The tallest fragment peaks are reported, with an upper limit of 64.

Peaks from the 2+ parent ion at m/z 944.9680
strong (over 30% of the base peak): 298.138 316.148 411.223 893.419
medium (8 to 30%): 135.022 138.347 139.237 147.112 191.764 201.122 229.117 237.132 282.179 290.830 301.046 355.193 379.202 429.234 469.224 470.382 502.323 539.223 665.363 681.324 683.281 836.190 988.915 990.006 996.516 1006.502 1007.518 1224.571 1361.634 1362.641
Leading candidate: DLSLVHSMIPLGSC[+57.0215]TMK 0.99
Elemental formula: C80H137N21O25S3
Monoisotopic mass: 1887.9257 Da
Matched intensity: 74%
Cleavages seen: 11 of 16
Source protein: Glycine dehydrogenase (decarboxylating) (gcvP, A0A0K2G6R6)
Species: Nitrospira moscoviensis
Annotation:
893.419: y8
298.138: b3-18
316.148: b3
411.223: b4-18
996.516: b9
201.122: a2
1006.502: y9
1224.571: y11
683.281: y6
665.363: b6
429.234: b4
229.117: b2
469.224: int HSMI
379.202: y3
1362.641: y12 isotope
1361.634: y12
539.223: y4
147.112: y1
237.132: int VH
681.324: y12^2

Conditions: Origin (species): Nitrospira moscoviensis. Sample conditions: run type: fraction series; strain: M-1; genome: NZ_CP011801.1; material: cells; medium: NOB mineral salts medium with nitrite; setting: membrane bioreactor, steady state; extract: soluble protein fraction, high pH reversed-phase fractionated; fraction: high pH fraction 7. Digestion enzyme: trypsin. Measurements were performed with Q Exactive as the instrument.